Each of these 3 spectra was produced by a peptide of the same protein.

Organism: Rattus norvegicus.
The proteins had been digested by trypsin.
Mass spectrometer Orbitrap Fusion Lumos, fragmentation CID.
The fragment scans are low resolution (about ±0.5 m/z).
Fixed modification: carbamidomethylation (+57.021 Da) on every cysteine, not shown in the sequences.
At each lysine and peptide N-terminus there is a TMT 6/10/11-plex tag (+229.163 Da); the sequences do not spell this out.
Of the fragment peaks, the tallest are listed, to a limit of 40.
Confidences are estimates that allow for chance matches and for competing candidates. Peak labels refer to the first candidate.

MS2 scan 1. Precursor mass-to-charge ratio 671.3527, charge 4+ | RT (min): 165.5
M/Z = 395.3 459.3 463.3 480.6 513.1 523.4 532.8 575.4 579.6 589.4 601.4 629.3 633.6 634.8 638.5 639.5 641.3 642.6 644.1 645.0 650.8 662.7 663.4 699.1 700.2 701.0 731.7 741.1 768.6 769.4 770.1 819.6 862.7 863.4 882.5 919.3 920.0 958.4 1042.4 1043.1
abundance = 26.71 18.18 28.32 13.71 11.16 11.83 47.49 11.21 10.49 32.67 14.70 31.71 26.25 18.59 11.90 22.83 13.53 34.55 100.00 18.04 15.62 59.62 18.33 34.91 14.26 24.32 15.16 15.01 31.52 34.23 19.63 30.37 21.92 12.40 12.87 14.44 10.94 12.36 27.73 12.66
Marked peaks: 463.3 is y2, 480.6 is y6(2+), 644.1 is y9(2+), 769.4 is y11(2+), 513.1 is y11(3+), 819.6 is y12(2+), 958.4 is y14(2+), 459.3 is b2, 882.5 is b6, 642.6 is b9(2+), 699.1 is b10(2+), 862.7 is b13(2+), 919.3 is b14(2+), 1042.4 is b16(2+), 741.1 is b17(3+)
Likeliest peptide: DNPLVNYTHLPTEIMDHSK
Confidence: firm, 99%

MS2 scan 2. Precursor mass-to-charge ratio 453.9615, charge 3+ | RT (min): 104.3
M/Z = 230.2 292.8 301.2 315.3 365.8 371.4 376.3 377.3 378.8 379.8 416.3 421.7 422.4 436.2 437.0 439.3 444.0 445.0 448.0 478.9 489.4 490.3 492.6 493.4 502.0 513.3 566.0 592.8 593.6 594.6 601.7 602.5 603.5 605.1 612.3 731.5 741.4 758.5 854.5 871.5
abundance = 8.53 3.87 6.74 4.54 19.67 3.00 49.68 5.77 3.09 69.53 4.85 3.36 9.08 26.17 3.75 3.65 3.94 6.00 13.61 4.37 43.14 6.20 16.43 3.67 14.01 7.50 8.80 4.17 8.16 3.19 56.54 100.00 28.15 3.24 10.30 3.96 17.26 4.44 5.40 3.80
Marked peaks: 376.3 is y1, 489.4 is y2, 602.5 is y3, 731.5 is y4, 315.3 is b4(2+), 758.5 is b5, 379.8 is b5(2+), 871.5 is b6, 436.2 is b6(2+), 492.6 is b7(2+), 513.3 is b3-NH3, 612.3 is b4-NH3, 741.4 is b5-NH3, 854.5 is b6-NH3, 448.0 is p-H2O(3+), 377.3 is y1 13C, 490.3 is y2 13C, 603.5 is y3 13C
Likeliest peptide: RSGVELLK
Confidence: firm, 99%

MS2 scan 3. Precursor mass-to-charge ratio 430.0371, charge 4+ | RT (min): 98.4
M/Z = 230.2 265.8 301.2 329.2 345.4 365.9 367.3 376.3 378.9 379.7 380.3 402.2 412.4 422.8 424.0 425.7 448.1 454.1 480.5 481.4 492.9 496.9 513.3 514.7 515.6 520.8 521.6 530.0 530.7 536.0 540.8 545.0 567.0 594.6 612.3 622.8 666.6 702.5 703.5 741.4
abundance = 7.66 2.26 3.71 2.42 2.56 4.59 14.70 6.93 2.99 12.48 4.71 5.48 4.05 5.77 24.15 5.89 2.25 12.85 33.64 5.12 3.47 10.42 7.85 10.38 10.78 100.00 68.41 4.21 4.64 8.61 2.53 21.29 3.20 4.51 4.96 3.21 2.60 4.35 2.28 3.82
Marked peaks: 376.3 is y1, 367.3 is y2(2+), 424.0 is y3(2+), 480.5 is y4(2+), 545.0 is y5(2+), 594.6 is y6(2+), 666.6 is y8(2+), 379.7 is b5(2+), 492.9 is b7(2+), 536.0 is y5-H2O(2+), 513.3 is b3-NH3
Likeliest peptide: RSGVELLKK
Confidence: firm, 99%

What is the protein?
Sulfotransferase 1B1 (Sult1b1, P52847).

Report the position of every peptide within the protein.
RSGVELLK (91-98), RSGVELLKK (91-99), DNPLVNYTHLPTEIMDHSK (235-253).

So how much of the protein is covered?
9% coverage, from 28 of 299 residues.